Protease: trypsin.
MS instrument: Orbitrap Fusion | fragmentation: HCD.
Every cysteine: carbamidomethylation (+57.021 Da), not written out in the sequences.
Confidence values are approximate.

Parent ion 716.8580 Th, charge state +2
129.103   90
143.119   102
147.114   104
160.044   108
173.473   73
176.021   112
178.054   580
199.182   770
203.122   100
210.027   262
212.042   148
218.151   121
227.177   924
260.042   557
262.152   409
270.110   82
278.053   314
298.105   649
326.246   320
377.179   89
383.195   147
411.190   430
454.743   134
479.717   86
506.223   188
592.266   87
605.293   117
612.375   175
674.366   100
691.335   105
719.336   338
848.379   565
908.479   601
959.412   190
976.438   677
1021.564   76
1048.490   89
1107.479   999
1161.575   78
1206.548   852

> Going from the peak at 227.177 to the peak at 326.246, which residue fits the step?
Gap 99.069: valine (V), residue mass 99.068.

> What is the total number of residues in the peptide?
Length: 12 residues.

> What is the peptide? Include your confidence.
1. LIVMQENVEDSR	very strong, 99%

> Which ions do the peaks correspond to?
y(2) +SR at 262.152, y(3) +D at 377.179, y(4) +E at 506.223, y(5) +V at 605.293, y(6) +N at 719.336, y(7) +E at 848.379, y(8) +Q at 976.438, y(9) +M at 1107.479, y(10) +V at 1206.548, b(2) +LI at 227.177, b(3) +V at 326.246, y(8)-NH3 at 959.412, y(8)-H2O++ at 479.717, a(2) at 199.182

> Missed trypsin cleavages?
The peptide contains none.

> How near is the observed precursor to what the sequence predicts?
m/z (calc) = 716.8587; error = -0.9 ppm.

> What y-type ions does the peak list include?
y2, y3, y4, y5, y6, y7, y8, y9 and y10.